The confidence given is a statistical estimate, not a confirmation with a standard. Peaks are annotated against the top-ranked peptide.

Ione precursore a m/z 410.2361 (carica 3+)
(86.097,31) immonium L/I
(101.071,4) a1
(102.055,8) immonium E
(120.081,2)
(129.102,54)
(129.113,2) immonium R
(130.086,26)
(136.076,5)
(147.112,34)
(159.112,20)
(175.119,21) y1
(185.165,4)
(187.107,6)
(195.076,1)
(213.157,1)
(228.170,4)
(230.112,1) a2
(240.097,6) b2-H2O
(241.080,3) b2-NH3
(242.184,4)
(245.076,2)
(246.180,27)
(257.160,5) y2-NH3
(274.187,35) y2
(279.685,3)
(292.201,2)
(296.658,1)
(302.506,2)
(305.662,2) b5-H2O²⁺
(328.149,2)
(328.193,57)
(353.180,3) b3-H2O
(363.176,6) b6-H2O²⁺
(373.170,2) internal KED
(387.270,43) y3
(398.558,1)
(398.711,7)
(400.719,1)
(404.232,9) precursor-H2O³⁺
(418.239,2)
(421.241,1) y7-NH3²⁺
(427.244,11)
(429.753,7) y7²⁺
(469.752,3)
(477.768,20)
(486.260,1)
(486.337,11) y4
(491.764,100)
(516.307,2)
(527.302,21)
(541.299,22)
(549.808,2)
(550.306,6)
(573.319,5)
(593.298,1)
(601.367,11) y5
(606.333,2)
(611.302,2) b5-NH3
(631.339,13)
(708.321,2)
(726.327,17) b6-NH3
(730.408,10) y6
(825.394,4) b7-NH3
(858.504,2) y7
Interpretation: QELKEDVIVR, 99%
Modifications: none
Elemental formula: C53H93N15O18
Matched intensity: 34%
Bond coverage: 7 of 9
Species: Nasonia vitripennis
Observed mass: 1227.686 Da
Order taken from the database: Q1-L3

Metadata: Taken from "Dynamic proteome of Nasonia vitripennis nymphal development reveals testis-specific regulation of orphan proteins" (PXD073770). The sample was prepared from Nasonia vitripennis. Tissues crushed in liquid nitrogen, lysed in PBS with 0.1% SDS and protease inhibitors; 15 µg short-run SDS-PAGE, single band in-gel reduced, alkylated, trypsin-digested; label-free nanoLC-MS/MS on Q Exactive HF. For digestion, trypsin was used. Acquisition instrument: Q Exactive HF.